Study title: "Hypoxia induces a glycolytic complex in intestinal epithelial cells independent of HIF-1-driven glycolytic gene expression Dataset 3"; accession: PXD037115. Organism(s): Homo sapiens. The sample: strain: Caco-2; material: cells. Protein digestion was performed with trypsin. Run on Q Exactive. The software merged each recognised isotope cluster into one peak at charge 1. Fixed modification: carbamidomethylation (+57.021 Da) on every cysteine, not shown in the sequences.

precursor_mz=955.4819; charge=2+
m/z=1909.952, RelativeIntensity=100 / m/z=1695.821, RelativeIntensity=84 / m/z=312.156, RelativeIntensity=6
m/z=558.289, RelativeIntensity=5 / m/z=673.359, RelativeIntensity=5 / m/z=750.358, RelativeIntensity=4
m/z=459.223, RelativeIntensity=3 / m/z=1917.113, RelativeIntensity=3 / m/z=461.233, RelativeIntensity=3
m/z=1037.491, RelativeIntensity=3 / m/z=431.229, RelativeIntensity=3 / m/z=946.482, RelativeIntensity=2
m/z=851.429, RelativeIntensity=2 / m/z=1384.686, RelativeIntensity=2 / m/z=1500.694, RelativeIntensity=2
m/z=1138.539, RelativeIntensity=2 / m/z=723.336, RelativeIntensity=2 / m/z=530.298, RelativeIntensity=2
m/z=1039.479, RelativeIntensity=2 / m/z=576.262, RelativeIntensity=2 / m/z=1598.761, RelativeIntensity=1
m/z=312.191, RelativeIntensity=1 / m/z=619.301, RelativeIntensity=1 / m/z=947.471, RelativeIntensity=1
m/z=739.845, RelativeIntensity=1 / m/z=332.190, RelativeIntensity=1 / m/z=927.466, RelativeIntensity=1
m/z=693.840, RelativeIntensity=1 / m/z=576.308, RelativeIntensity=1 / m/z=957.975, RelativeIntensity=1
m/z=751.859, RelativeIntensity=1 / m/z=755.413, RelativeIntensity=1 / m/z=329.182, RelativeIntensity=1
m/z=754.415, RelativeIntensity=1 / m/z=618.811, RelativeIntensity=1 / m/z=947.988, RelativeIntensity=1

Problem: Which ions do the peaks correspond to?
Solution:
  332.190 y3
  461.233 y4
  576.262 y5
  723.336 y6
  851.429 y7
  1037.491 y9
  1138.539 y10
  619.301 y11^2
  1384.686 y12
  750.358 y13^2
  1598.761 y14
  1695.821 y15
  312.191 b3
  673.359 b6
  754.415 b7-H2O
  946.482 precursor-H2O^2
  1909.952 precursor
  312.156 PVD internal
  459.223 PVDF internal
  558.289 PVDFV internal

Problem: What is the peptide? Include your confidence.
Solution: TLPVDFVTADKFDENAK - 99%